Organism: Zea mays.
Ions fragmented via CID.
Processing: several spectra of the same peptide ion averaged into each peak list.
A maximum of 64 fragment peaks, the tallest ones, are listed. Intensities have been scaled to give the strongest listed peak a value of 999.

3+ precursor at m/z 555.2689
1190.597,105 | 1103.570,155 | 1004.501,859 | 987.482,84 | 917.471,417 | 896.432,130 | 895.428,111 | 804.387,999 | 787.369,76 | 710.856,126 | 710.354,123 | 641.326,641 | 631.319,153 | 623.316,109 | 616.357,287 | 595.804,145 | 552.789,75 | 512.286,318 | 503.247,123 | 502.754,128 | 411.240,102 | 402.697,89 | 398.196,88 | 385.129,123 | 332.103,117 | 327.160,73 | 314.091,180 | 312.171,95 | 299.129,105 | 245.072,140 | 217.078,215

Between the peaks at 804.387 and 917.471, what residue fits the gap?
gap=113.084; residue=leucine or isoleucine (L/I); residue mass=113.084

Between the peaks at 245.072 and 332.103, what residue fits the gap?
The observed gap, 87.031, agrees with the residue mass of serine (S), 87.032.

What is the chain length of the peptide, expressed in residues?
Residues: 15.

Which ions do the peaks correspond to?
mz,ion
312.171,y2+
411.240,y3+
512.286,y4+
641.326,y5+
804.387,y6+
402.697,y6++
917.471,y7+
1004.501,y8+
502.754,y8++
1103.570,y9+
1190.597,y10+
595.804,y10++
631.319,y11++
710.354,y13++
245.072,b2+
332.103,b3+
623.316,y5-H2O+
987.482,y8-NH3+
314.091,b3-H2O+
385.129,b4-H2O+
217.078,a2+
503.247,y8++ isotope
710.856,y13++ isotope

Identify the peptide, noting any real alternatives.
  DESAASVSLYETVHR, probability 0.99